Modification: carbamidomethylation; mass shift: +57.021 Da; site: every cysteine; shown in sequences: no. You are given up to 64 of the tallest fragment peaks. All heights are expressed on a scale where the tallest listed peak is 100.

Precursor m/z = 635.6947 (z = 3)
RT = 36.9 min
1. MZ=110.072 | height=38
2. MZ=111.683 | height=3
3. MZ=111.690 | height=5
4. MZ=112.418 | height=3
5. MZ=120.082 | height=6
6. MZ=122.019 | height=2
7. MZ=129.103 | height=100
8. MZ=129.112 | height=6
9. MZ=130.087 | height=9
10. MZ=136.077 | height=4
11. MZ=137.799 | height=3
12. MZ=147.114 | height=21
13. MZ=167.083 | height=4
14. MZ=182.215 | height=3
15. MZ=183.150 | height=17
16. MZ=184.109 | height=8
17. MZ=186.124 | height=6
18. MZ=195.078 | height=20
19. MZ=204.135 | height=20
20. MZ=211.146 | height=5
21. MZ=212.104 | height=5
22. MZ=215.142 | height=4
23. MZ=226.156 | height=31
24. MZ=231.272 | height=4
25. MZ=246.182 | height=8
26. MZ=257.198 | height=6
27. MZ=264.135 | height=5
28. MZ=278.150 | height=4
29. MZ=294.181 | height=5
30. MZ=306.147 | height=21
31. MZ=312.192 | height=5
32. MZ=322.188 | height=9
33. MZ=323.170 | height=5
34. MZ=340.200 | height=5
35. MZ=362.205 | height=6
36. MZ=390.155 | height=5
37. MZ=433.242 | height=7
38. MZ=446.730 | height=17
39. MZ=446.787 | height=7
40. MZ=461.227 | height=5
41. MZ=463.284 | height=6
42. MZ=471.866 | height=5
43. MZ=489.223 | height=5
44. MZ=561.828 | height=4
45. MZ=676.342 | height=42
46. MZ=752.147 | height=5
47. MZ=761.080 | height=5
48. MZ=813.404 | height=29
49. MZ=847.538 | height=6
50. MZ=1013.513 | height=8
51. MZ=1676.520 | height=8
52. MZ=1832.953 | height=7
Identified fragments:
110.072  imm. H
129.103  y_1-H2O
130.087  y_1-NH3
147.114  y_1
183.150  int. PL-CO
184.109  a_2
186.124  y_2-H2O
195.078  b_2-NH3
204.135  y_2
211.146  int. PL
212.104  b_2
215.142  int. LT
226.156  int. PK
257.198  int. KK
294.181  int. PLT-H2O
312.192  int. PLT
322.188  b_3-H2O
323.170  b_3-NH3
340.200  b_3
362.205  y_4
433.242  y_5
446.787  b_8++
676.342  y_7
813.404  y_8
1013.513  y_10
Match: NPKKPLTLSLHGWAGTGK
Match confidence: very strong
Elemental formula: C87H141N25O23
From protein: Torsin-1B (TOR1B, O14657)
Protein positions: 98-115
Organism: Homo sapiens
Residues whose order the peaks leave open: N1-P2, K4-L8, S9-L10, G12-W13, G15-T16

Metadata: Taxon: Homo sapiens. The protease used was trypsin. How were the ions fragmented? By HCD.